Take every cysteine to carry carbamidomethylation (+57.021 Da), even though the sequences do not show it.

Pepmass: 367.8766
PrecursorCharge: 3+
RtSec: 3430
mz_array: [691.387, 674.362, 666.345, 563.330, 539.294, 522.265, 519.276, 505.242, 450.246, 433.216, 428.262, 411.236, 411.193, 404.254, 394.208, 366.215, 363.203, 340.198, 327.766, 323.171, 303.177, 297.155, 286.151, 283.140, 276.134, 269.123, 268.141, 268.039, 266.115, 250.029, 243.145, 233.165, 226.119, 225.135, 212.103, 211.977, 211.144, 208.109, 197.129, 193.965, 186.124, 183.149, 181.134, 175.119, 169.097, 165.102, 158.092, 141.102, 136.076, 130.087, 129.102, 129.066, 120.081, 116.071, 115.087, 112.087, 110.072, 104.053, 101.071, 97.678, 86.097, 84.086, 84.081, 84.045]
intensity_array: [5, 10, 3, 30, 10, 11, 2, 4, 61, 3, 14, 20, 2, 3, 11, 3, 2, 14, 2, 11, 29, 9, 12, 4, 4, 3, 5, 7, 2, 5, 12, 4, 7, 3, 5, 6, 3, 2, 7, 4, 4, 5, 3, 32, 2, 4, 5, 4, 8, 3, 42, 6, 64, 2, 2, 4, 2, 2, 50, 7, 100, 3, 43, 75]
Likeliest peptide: KNPAQLFQR
Posterior probability: 99%
PTMs: none
Chemical formula: C49H80N16O13
Theoretical neutral mass: 1100.6091 Da
Mass error: -1.0 ppm
Intensity explained: 78%
Cleavages seen: 7 of 8
Fragment assignments:
175.12  y_1+
303.18  y_2+
450.25  y_3+
563.33  y_4+
691.39  y_5+
243.15  b_2+
340.20  b_3+
411.24  b_4+
539.29  b_5+
158.09  y_1-NH3+
286.15  y_2-NH3+
433.22  y_3-NH3+
674.36  y_5-NH3+
225.14  b_2-H2O+
226.12  b_2-NH3+
323.17  b_3-NH3+
394.21  b_4-NH3+
522.27  b_5-NH3+
141.10  int. PA-CO
169.10  int. PA
212.10  int. NP
276.13  int. FQ
283.14  int. NPA
297.16  int. PAQ
84.05  Imm-Q-NH3
84.08  Imm-K-NH3
86.10  Imm-L/I
101.07  Imm-Q
112.09  Imm-R-NH3
120.08  Imm-F

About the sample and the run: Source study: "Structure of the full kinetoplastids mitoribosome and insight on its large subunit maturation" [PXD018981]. The study's record names Leishmania tarentolae and Trypanosoma cruzi cruzi. For digestion, trypsin was used. MS instrument: Q Exactive | fragmentation: HCD.